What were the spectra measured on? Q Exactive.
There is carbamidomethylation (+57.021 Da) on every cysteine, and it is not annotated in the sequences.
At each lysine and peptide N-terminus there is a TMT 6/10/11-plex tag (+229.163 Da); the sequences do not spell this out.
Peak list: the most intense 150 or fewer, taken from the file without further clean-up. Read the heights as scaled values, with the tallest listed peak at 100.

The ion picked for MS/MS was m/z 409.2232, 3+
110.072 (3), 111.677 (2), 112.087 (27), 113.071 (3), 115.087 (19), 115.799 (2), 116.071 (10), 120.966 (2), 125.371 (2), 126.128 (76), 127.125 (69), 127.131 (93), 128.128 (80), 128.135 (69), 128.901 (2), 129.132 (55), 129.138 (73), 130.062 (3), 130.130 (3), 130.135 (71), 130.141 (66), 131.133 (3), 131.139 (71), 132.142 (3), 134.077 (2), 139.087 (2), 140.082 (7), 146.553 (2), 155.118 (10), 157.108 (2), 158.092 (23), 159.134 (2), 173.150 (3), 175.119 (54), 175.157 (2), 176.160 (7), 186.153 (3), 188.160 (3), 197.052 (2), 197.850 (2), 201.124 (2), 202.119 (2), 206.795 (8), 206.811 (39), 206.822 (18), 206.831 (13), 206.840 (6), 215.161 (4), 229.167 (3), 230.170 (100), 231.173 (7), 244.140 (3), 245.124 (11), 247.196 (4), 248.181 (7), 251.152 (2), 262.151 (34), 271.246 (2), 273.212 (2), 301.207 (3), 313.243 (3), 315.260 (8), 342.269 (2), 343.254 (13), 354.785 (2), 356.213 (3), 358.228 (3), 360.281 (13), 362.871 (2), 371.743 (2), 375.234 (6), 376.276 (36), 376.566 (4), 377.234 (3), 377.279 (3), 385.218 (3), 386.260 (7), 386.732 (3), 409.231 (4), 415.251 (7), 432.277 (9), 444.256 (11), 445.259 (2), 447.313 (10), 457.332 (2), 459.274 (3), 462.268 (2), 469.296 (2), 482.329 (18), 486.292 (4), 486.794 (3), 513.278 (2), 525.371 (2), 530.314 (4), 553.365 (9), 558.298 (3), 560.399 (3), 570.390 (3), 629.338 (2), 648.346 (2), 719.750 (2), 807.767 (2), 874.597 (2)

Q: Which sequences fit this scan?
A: IRANS(+79.97)ISR
Chance of being right: 99%

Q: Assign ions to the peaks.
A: 230.170 intact tag | 127.131 tag reporter | 128.128 tag reporter | 126.128 tag reporter | 129.138 tag reporter | 131.139 tag reporter | 130.135 tag reporter | 127.125 tag reporter | 128.135 tag reporter | 130.141 tag reporter | 129.132 tag reporter | 175.119 y1 | 262.151 y2 | 112.087 immonium R-NH3 | 158.092 y1-NH3 | 482.329 b2-NH3 | 343.254 b1 | 245.124 y2-NH3 | 444.256 y4-H3PO4 | 553.365 b3-NH3 | 315.260 a1 | 231.173 intact tag isotope | 375.234 y3 | 376.566 precursor-H3PO4 3+ | 409.231 precursor 3+ | 131.133 tag reporter | 132.142 tag reporter isotope | 558.298 y5-H3PO4 | 130.130 tag reporter | 244.140 y2-H2O | 570.390 b3 | 377.234 b5-H3PO4 2+ | 157.108 y1-H2O | 629.338 y6-H3PO4 | 445.259 y4-H3PO4 isotope

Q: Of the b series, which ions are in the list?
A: b1 and b3.

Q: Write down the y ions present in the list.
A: y1, y2 and y3.

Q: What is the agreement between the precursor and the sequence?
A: The calculated m/z equals 409.2254; accordingly, the error equals -5.3 ppm.